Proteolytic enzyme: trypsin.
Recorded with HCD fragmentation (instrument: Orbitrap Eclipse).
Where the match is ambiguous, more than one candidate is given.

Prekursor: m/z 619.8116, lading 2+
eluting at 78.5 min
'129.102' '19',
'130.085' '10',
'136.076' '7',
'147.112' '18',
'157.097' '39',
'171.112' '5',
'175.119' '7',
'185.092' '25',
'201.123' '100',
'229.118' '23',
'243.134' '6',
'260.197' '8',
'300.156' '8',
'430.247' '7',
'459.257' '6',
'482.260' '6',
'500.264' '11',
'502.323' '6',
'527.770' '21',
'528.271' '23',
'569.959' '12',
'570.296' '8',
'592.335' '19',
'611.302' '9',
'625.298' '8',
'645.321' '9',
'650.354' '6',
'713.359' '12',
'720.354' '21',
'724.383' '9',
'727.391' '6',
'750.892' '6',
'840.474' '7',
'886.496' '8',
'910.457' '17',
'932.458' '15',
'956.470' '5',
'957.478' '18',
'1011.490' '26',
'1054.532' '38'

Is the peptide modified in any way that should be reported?
No modifications to list.

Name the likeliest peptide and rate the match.
SPPPFPGEPWK
ID confidence: 0.99

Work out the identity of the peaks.
a2 = 157.097, y9 = 1054.532, b2 = 185.092, y9^2+ isotope = 528.271, y9^2+ = 527.770, y1-H2O = 129.102, y1 = 147.112, y8 = 957.478, y6 = 713.359, y1-NH3 = 130.085, parent-NH3^2+ = 611.302, PPFPGE internal = 625.298, y3 = 430.247

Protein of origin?
Heat shock protein beta-8 (Hspb8, G3GU64), residues 87 to 97.

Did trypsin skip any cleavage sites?
Missed cleavages: none.